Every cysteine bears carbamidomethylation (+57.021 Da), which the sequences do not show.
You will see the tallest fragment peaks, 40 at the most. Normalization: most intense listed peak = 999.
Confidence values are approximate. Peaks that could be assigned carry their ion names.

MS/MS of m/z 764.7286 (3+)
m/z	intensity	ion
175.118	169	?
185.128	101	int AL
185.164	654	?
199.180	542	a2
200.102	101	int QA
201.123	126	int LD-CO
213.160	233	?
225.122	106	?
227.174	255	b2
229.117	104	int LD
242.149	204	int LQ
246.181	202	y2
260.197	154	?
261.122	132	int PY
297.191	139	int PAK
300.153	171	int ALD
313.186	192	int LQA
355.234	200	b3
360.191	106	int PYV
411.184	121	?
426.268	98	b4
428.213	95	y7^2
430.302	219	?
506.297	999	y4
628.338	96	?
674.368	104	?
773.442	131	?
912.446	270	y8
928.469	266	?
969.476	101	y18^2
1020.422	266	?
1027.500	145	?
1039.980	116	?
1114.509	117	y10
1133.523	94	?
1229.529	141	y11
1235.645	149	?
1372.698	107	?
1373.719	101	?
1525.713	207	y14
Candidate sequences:
#1 ILQALDLPAKDSN[Deamidated]GFSDPYVK 98%
PTMs: deamidation on N13 | Precursor mass error: -2.0 ppm | Bonds covered: 10 of 20 | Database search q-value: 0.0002 | Precursor neutral mass: 2291.164 Da

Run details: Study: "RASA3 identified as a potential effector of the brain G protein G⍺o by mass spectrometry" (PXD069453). Biological source: Mus musculus. Sample conditions: material: whole brain lysate immunoprecipitate; treatment: anti-Gαo IP, GTPγS; dose: 100 µM nucleotide; extract: gel plug in-gel tryptic digest. The proteins were cleaved with trypsin. Acquired on Q Exactive Plus.